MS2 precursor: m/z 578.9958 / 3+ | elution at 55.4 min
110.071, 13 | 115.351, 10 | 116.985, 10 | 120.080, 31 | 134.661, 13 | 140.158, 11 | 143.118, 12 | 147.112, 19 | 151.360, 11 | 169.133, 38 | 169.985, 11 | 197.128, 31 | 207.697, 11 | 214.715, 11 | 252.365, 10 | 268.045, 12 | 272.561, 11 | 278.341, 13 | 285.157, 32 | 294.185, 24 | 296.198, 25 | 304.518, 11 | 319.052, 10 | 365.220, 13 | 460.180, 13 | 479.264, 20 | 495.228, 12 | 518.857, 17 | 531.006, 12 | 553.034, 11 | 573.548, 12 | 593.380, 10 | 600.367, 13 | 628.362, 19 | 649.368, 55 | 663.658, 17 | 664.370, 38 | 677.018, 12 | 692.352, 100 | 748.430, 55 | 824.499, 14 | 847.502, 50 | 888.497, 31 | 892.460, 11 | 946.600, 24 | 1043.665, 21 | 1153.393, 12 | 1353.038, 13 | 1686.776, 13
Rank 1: ARM(ox)FGIPVVVAVNAFK (prob. 99%)
PTMs: oxidation on M3
Formula: C81H131N21O19S
Calculated mass: 1733.9651 Da
Mass error: +0.3 ppm
Share of listed intensity explained: 42%
Cleavages seen: 8 of 15
From protein: C-1-tetrahydrofolate synthase, cytoplasmic (MTHFD1, P11586)
Protein positions: 745-760
Measured neutral mass: 1733.966 Da
Interpreted peaks: immonium F 120.080 | y1 147.112 | AVN internal 285.157 | y2 294.185 | PVV internal 296.198 | y3 365.220 | y4 479.264 | y6 649.368 | b6 692.352 | y7 748.430 | y8 847.502

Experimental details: Sampled organism(s): Homo sapiens. For these spectra the fragmentation method was HCD.